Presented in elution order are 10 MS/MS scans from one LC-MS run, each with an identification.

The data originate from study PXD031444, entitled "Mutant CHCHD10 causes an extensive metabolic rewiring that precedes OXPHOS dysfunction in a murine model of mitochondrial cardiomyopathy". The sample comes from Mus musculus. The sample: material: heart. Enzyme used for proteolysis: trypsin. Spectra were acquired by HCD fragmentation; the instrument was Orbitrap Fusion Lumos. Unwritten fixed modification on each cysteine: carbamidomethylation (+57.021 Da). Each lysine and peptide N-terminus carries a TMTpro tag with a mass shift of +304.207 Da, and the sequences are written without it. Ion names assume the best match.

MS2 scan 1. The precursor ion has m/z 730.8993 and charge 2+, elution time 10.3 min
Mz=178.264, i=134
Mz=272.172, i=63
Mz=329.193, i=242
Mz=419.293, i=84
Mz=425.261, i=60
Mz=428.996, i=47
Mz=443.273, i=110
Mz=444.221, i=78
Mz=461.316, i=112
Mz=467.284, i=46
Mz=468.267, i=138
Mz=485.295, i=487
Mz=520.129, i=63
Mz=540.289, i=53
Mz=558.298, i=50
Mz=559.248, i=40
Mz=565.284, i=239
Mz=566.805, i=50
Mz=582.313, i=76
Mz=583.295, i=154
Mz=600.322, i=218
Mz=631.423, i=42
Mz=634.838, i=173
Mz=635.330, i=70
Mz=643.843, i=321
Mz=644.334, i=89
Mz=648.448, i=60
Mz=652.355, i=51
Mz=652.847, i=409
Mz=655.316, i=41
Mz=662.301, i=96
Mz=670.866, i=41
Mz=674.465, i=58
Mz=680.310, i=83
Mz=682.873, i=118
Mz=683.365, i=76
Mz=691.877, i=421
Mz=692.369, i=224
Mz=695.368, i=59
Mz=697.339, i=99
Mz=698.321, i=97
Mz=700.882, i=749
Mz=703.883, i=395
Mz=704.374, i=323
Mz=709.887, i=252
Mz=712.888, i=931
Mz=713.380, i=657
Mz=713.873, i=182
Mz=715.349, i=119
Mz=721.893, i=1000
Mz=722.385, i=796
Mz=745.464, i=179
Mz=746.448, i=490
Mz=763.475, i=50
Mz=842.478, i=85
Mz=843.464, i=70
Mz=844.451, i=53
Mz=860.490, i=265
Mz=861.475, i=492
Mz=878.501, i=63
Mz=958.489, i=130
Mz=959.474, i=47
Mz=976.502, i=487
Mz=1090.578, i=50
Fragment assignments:
m/z 272.172: y2 +PR
m/z 329.193: y3 +G
m/z 485.295: y4 +R
m/z 600.322: y5 +D
m/z 715.349: y6 +D
m/z 461.316: b1 +R
m/z 631.423: b3 +GL
m/z 746.448: b4 +D
m/z 861.475: b5 +D
m/z 976.502: b6 +D
m/z 566.805: b7^2 +R
m/z 643.843: b9^2 +GP
m/z 467.284: y4-18
m/z 468.267: y4-17
m/z 582.313: y5-18
m/z 583.295: y5-17
m/z 697.339: y6-18
m/z 698.321: y6-17
m/z 843.464: b5-18
m/z 844.451: b5-17
m/z 958.489: b6-18
m/z 959.474: b6-17
m/z 634.838: b9-18^2
m/z 635.330: b9-17^2
m/z 721.893: parent-18^2
m/z 722.385: parent-17^2
Potential peptides:
- RGLDDDRGPR 0.99
Precursor mass error: +1.7 ppm
Explained intensity: 47%
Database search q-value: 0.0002

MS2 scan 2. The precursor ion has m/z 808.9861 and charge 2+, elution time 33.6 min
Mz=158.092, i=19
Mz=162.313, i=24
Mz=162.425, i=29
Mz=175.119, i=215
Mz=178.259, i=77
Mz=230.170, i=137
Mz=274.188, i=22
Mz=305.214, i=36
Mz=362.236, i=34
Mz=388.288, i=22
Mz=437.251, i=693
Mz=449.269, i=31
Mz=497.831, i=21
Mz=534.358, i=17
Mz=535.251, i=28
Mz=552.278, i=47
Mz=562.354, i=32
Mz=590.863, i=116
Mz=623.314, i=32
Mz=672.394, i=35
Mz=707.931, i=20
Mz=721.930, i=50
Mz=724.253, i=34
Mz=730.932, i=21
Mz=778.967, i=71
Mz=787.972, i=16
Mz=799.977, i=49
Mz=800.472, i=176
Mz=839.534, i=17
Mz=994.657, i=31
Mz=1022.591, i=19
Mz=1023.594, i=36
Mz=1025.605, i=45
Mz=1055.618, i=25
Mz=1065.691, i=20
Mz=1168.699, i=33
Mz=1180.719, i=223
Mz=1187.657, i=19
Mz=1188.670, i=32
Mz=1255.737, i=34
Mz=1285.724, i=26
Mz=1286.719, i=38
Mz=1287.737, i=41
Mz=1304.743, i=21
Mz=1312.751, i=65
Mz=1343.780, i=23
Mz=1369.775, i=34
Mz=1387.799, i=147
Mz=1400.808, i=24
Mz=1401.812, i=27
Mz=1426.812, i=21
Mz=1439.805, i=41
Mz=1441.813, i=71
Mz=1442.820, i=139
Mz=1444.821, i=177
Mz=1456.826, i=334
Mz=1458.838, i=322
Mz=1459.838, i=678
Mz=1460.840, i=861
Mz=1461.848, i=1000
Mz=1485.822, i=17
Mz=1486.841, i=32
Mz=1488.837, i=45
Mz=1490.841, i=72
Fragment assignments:
m/z 175.119: y1 +R
m/z 274.188: y2 +V
m/z 437.251: y3 +Y
m/z 552.278: y4 +D
m/z 623.314: y5 +A
m/z 1055.618: y6 +K
m/z 1168.699: y7 +L
m/z 1255.737: y8 +S
m/z 362.236: b1 +G
m/z 449.269: b2 +S
m/z 562.354: b3 +L
m/z 994.657: b4 +K
m/z 497.831: b4^2
m/z 1065.691: b5 +A
m/z 1180.719: b6 +D
m/z 590.863: b6^2
m/z 1343.780: b7 +Y
m/z 672.394: b7^2
m/z 721.930: b8^2 +V
m/z 158.092: y1-17
m/z 535.251: y4-17
m/z 534.358: a3
m/z 799.977: parent-18^2
m/z 800.472: parent-17^2
m/z 305.214: whole tag
Potential peptides:
- GSLKADYVR 0.99
Precursor mass error: +2.1 ppm
Explained intensity: 30%
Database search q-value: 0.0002

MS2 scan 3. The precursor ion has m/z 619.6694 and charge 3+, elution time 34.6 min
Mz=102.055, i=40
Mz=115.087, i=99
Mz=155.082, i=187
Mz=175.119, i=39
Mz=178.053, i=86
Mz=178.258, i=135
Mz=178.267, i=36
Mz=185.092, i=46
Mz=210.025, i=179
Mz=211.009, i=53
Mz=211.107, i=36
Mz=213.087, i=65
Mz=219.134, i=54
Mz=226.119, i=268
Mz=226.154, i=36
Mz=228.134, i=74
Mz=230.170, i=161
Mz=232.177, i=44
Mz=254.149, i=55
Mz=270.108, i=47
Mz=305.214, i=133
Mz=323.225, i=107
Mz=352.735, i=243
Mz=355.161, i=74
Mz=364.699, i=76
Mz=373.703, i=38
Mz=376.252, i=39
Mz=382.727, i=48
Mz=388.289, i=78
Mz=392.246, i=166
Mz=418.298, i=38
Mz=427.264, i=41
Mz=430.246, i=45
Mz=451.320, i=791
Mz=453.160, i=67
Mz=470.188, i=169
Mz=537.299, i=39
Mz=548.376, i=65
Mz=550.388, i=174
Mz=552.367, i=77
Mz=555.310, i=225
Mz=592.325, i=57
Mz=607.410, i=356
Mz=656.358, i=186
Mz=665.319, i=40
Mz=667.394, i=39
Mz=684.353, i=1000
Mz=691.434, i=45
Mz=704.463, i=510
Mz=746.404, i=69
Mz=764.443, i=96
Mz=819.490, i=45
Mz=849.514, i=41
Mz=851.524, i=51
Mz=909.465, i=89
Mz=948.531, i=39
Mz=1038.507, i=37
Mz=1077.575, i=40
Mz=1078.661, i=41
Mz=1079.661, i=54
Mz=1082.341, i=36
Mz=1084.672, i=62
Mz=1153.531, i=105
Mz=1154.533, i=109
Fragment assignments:
m/z 451.320: y1 +K
m/z 550.388: y2 +V
m/z 607.410: y3 +G
m/z 704.463: y4 +P
m/z 352.735: y4^2
m/z 819.490: y5 +D
m/z 948.531: y6 +E
m/z 392.246: b1 +S
m/z 555.310: b2 +Y
m/z 684.353: b3 +E
m/z 909.465: b5 +PQ
m/z 1038.507: b6 +E
m/z 1153.531: b7 +D
m/z 537.299: b2-18
m/z 656.358: a3
m/z 155.082: int. PG
m/z 185.092: int. DP-28
m/z 213.087: int. DP
m/z 226.119: int. PQ
m/z 254.149: int. PGV
m/z 270.108: int. DPG
m/z 355.161: int. EPQ
m/z 470.188: int. PQED
m/z 102.055: E immonium
m/z 305.214: whole tag
m/z 1154.533: b7+i
Potential peptides:
- SYEPQEDPGVK 0.99
Precursor mass error: +2.7 ppm
Explained intensity: 68%
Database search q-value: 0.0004

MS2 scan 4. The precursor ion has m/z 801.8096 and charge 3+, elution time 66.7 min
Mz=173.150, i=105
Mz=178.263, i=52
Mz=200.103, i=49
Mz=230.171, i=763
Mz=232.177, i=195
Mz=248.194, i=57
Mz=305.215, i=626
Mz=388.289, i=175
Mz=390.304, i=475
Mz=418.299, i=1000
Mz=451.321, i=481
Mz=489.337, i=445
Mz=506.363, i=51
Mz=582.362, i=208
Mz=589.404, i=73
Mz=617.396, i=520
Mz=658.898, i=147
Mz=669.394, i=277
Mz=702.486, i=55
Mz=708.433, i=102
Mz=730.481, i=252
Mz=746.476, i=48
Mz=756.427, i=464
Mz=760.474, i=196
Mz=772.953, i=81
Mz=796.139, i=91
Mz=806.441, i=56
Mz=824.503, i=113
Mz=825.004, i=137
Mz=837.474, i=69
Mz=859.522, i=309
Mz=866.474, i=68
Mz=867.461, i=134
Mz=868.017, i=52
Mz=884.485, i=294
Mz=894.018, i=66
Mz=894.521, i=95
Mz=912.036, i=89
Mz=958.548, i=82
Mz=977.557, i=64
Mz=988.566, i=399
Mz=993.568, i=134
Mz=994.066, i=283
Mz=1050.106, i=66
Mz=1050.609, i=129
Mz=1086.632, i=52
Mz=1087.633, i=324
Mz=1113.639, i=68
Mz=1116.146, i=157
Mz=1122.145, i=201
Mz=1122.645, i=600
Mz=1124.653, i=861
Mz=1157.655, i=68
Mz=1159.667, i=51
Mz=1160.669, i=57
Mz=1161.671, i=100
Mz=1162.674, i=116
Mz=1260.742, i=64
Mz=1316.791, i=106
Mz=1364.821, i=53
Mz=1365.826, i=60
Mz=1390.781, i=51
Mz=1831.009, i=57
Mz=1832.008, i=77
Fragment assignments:
m/z 451.321: y1 +K
m/z 582.362: y2 +M
m/z 669.394: y3 +S
m/z 756.427: y4 +S
m/z 884.485: y5 +Q
m/z 1316.791: y6 +K
m/z 658.898: y6^2
m/z 708.433: y7^2 +V
m/z 772.953: y8^2 +E
m/z 837.474: y9^2 +E
m/z 894.018: y10^2 +L
m/z 993.568: y12^2 +AQ
m/z 418.299: b1 +I
m/z 489.337: b2 +A
m/z 617.396: b3 +Q
m/z 730.481: b4 +L
m/z 859.522: b5 +E
m/z 988.566: b6 +E
m/z 1087.633: b7 +V
m/z 760.474: b8^2 +K
m/z 824.503: b9^2 +Q
m/z 868.017: b10^2 +S
m/z 866.474: y5-18
m/z 867.461: y5-17
m/z 390.304: a1
m/z 589.404: a3
m/z 702.486: a4
m/z 796.139: parent-17^3
m/z 200.103: int. AQ
m/z 305.215: whole tag
m/z 825.004: b9^2+i
m/z 894.521: y10^2+i
m/z 994.066: y12^2+i
Potential peptides:
- IAQLEEVKQSSMK 0.99
Precursor mass error: +1.9 ppm
Explained intensity: 64%
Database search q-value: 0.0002

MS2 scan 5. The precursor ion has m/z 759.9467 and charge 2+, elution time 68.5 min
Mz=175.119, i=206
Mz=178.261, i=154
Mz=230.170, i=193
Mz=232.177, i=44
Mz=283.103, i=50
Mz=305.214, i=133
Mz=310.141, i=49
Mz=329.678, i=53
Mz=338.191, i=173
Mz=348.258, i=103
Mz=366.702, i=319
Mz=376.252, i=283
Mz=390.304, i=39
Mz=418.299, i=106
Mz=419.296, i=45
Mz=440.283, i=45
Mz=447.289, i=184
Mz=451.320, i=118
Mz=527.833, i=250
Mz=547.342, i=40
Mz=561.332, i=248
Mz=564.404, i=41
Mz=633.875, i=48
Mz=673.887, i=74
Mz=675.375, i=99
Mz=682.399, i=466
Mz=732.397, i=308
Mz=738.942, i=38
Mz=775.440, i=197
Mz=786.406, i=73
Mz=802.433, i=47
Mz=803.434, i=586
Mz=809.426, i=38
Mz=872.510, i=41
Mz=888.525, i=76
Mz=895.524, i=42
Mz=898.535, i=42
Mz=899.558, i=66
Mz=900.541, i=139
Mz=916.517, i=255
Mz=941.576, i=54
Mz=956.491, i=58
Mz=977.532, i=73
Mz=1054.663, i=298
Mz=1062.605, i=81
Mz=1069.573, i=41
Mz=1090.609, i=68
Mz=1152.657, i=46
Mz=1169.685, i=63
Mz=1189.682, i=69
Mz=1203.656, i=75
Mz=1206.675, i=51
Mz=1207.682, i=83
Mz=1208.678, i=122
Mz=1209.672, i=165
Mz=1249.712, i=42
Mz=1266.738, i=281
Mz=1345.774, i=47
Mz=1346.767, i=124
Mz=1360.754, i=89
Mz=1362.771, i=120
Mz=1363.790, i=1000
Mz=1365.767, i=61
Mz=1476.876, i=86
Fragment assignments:
m/z 451.320: y1 +K
m/z 564.404: y2 +L
m/z 418.299: b1 +L
m/z 547.342: b2 +E
m/z 390.304: a1
m/z 305.214: whole tag
Potential peptides:
- LETCFLK 0.90
Precursor mass error: +1.0 ppm
Explained intensity: 5%
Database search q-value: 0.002

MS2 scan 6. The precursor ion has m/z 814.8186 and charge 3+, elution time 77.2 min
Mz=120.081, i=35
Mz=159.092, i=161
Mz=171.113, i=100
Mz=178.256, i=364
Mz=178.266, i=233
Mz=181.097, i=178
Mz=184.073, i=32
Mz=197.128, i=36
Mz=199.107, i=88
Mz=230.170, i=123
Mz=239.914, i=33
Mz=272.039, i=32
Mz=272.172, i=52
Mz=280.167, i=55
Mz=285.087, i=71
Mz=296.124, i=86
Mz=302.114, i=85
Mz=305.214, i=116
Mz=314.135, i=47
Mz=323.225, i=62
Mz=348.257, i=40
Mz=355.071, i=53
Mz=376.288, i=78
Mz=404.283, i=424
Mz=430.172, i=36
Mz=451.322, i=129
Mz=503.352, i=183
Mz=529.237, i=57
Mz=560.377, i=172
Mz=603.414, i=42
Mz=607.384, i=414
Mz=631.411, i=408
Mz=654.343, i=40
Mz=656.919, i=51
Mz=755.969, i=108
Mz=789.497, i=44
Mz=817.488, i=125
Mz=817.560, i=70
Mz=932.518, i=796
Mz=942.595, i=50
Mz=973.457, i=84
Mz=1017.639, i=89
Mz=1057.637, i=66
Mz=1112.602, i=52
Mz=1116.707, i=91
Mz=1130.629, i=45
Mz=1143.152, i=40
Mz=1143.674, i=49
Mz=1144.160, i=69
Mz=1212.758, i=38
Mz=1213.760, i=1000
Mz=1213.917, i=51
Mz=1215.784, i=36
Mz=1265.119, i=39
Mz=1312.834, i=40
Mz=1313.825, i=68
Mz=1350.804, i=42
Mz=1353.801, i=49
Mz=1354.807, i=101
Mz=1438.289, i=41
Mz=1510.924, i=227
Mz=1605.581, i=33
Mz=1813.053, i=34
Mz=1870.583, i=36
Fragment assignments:
m/z 272.172: y2 +PR
m/z 817.560: y4 +IK
m/z 1017.639: y6 +AE
m/z 1116.707: y7 +V
m/z 1213.760: y8 +P
m/z 607.384: y8^2
m/z 1312.834: y9 +V
m/z 656.919: y9^2
m/z 1510.924: y11 +PT
m/z 755.969: y11^2
m/z 404.283: b1 +V
m/z 503.352: b2 +V
m/z 560.377: b3 +G
m/z 631.411: b4 +A
m/z 817.488: b5 +W
m/z 932.518: b6 +D
m/z 1112.602: b8-18
m/z 376.288: a1
m/z 603.414: a4
m/z 789.497: a5
m/z 171.113: int. VA
m/z 181.097: int. PT-18
m/z 197.128: int. VP
m/z 199.107: int. PT
m/z 296.124: int. DPT-18
m/z 302.114: int. WD
m/z 314.135: int. DPT
m/z 430.172: int. GAWD
m/z 942.595: int. PVAEIK
m/z 159.092: W immonium
m/z 305.214: whole tag
Potential peptides:
- VVGAWDPTVPVAEIKPR 0.99
Precursor mass error: +2.0 ppm
Explained intensity: 70%
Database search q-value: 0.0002

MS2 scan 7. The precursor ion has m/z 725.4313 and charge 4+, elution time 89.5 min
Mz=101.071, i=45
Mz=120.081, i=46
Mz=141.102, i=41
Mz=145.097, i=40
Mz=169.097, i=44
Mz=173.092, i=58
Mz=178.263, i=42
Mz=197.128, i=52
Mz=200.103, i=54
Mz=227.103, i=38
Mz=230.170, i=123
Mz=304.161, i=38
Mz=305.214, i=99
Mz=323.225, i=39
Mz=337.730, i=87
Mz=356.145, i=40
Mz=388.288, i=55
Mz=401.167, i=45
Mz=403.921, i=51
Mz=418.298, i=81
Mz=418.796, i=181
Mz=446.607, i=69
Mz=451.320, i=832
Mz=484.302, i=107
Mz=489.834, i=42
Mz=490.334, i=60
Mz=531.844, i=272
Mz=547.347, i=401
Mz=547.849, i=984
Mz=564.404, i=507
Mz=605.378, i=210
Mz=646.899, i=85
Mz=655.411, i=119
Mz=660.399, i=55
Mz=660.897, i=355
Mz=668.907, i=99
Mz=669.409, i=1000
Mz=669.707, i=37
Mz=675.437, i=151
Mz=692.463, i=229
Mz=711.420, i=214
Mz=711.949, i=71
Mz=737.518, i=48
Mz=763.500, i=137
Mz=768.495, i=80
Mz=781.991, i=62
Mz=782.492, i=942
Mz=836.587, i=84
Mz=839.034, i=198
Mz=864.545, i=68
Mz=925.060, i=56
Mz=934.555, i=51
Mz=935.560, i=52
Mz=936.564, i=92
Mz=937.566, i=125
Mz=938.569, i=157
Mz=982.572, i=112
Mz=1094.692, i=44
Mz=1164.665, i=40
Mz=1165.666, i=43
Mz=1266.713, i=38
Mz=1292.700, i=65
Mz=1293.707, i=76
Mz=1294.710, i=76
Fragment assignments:
m/z 451.320: y1 +K
m/z 564.404: y2 +L
m/z 692.463: y3 +Q
m/z 763.500: y4 +A
m/z 864.545: y5 +T
m/z 737.518: b1 +K
m/z 836.587: b2 +V
m/z 418.796: b2^2
m/z 531.844: b4^2 +PE
m/z 605.378: b5^2 +F
m/z 669.409: b6^2 +Q
m/z 782.492: b8^2 +LL
m/z 839.034: b9^2 +I
m/z 925.060: b11^2 +GD
m/z 982.572: b12^2 +D
m/z 675.437: y3-17
m/z 660.399: b6-18^2
m/z 660.897: b6-17^2
m/z 145.097: int. AT-28
m/z 173.092: int. AT
m/z 197.128: int. VP
m/z 200.103: int. AQ
m/z 227.103: int. PE
m/z 401.167: int. IGDD
m/z 101.071: Q immonium
m/z 120.081: F immonium
m/z 305.214: whole tag
Potential peptides:
- KVPEFQLLIGDDATAQLK 0.99
Precursor mass error: -3.0 ppm
Explained intensity: 60%
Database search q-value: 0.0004

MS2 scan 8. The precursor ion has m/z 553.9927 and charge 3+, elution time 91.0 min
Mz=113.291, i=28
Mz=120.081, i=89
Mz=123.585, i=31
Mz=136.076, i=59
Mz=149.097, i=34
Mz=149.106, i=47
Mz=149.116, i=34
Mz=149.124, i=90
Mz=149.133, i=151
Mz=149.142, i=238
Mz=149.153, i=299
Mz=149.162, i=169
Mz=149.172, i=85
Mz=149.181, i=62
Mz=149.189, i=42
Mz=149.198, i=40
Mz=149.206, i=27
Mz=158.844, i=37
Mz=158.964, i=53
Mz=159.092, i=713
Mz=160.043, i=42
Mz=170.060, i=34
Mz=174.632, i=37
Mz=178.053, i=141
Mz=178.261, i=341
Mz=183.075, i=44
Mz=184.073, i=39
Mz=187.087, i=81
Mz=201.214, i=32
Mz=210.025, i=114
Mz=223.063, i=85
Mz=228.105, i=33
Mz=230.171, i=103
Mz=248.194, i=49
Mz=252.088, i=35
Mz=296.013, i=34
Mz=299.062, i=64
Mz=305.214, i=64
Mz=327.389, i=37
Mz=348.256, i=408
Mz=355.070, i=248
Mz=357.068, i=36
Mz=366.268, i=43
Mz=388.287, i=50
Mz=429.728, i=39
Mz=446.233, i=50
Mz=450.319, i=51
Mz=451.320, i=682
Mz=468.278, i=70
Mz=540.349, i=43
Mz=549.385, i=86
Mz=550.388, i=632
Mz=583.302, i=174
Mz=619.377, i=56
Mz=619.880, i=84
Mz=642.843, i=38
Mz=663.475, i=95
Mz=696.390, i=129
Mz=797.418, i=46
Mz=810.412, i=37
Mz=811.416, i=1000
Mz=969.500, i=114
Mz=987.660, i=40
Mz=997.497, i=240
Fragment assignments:
m/z 451.320: y1 +K
m/z 550.388: y2 +V
m/z 663.475: y3 +L
m/z 468.278: b1 +Y
m/z 583.302: b2 +D
m/z 696.390: b3 +L
m/z 811.416: b4 +D
m/z 997.497: b5 +W
m/z 969.500: a5
m/z 136.076: Y immonium
m/z 159.092: W immonium
m/z 305.214: whole tag
Potential peptides:
- YDLDWLVK 0.99
Precursor mass error: +2.0 ppm
Explained intensity: 48%
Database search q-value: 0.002

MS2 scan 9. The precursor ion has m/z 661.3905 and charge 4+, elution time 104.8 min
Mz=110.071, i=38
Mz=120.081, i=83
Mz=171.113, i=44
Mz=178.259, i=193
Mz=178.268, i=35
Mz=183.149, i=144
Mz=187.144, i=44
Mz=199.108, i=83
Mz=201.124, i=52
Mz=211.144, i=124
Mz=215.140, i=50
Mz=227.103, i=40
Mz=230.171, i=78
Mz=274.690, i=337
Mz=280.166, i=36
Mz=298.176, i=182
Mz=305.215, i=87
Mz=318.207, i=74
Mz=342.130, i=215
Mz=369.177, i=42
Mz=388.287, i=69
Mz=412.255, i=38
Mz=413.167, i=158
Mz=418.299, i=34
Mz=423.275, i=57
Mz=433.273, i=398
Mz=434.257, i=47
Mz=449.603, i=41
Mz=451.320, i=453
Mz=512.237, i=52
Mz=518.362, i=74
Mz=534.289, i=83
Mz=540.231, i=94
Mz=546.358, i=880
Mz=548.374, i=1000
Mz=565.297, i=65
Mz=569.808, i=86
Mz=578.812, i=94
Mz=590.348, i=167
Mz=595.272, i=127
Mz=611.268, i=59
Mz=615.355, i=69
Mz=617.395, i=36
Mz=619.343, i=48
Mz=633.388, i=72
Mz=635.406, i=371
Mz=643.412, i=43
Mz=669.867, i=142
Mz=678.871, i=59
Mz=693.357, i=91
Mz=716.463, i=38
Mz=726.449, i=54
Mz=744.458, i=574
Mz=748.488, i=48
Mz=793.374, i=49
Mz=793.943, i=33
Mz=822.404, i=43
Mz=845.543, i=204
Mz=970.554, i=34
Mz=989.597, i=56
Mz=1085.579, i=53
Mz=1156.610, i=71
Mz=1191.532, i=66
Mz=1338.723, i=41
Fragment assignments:
m/z 451.320: y1 +K
m/z 548.374: y2 +P
m/z 274.690: y2^2
m/z 635.406: y3 +S
m/z 318.207: y3^2
m/z 748.488: y4 +L
m/z 845.543: y5 +P
m/z 423.275: y5^2
m/z 989.597: y7 +GS
m/z 433.273: b1 +Q
m/z 546.358: b2 +I
m/z 643.412: b3 +P
m/z 744.458: b4 +T
m/z 970.554: b6 +PE
m/z 1085.579: b7 +D
m/z 1156.610: b8 +A
m/z 617.395: y3-18
m/z 726.449: b4-18
m/z 1338.723: b10-18
m/z 518.362: a2
m/z 716.463: a4
m/z 171.113: int. AV
m/z 183.149: int. IP-28
m/z 187.144: int. TI-28
m/z 199.108: int. PT
m/z 201.124: int. VT
m/z 211.144: int. IP
m/z 215.140: int. TI
m/z 227.103: int. PE
m/z 280.166: int. SPL-18
m/z 298.176: int. SPL
m/z 342.130: int. PED
m/z 413.167: int. PEDA
m/z 512.237: int. PEDAV
m/z 540.231: int. PTPED
m/z 611.268: int. PTPEDA
m/z 305.215: whole tag
Potential peptides:
- QIPTPEDAVTILAGSPLSPK 0.99
Precursor mass error: +5.3 ppm
Explained intensity: 76%
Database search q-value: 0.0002

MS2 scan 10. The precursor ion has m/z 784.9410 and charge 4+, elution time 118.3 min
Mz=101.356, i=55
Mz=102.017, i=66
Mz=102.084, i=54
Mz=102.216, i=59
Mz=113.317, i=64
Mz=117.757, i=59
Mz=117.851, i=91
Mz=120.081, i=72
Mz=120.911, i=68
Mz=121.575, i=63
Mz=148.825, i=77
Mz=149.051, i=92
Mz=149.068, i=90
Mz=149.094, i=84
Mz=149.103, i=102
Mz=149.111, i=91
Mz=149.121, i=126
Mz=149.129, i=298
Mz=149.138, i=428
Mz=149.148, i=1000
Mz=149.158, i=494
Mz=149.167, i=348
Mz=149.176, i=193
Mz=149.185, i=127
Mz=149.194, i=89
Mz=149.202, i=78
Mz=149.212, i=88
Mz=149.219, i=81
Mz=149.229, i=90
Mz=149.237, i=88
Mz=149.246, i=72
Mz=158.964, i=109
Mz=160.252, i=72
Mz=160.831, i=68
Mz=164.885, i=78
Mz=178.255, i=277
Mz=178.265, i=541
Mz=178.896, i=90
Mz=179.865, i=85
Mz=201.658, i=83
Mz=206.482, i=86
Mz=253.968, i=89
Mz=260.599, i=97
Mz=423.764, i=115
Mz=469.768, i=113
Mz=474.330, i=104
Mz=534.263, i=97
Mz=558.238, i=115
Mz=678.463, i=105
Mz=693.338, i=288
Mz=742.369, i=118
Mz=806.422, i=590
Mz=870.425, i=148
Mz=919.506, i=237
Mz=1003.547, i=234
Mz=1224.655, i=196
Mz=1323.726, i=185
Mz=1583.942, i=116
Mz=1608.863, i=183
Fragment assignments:
m/z 742.369: y6
m/z 870.425: y7 +Q
m/z 1224.655: y10 +QLL
m/z 1323.726: y11 +V
m/z 1003.547: y18^2
m/z 693.338: b4
m/z 806.422: b5 +I
m/z 919.506: b6 +I
Potential peptides:
- EDGSIIIVPATQTAIVQLLQGEHMLR 0.90
Precursor mass error: +2.0 ppm
Explained intensity: 21%
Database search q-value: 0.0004